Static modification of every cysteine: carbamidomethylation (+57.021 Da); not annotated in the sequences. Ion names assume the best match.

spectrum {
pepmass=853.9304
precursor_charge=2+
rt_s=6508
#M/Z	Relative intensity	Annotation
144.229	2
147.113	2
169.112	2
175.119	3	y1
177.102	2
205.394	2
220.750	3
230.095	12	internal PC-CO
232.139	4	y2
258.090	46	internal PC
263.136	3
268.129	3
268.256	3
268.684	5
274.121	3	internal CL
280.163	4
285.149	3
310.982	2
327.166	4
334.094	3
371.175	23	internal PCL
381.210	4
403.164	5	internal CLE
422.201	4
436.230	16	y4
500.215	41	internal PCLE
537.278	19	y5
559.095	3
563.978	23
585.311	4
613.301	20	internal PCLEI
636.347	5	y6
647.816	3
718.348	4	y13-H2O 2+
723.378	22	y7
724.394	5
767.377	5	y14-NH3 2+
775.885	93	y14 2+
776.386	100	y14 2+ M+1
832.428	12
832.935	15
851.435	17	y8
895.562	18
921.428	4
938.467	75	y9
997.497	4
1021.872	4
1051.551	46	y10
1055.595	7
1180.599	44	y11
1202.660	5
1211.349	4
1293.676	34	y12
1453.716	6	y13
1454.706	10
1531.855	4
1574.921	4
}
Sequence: [+43.0058]-LPCLEISQSVTGFGR [confident, 99%]
Mods: carbamylation on the N-terminus
Monoisotopic mass: 1705.8458 Da
Precursor mass error: +0.3 ppm
Matched intensity: 78%
Cleavages seen: 13 of 14
Protein match: DNA polymerase delta catalytic subunit (POLD1, P28340)
Location: 711-725
Organism: Homo sapiens
Measured neutral mass: 1705.846 Da

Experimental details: Species: Homo sapiens. The study asks how much of the proteome change seen in cell-cycle-arrested human NB4 myeloid leukemia cells reflects arrest-specific stress rather than normal cell cycle regulation. Cells were arrested in G0/G1 by serum starvation, in S phase by hydroxyurea or in G2 by the CDK1 inhibitor RO-3306, in triplicate. Label-free proteomes were compared with each other and with an earlier elutriation dataset. Experimental condition: strain: NB4; material: cells; medium: RPMI-1640; method: label-free nanoLC-MS/MS, Q Exactive, Top10 HCD. The proteins had been digested by trypsin. Fragmentation type: HCD.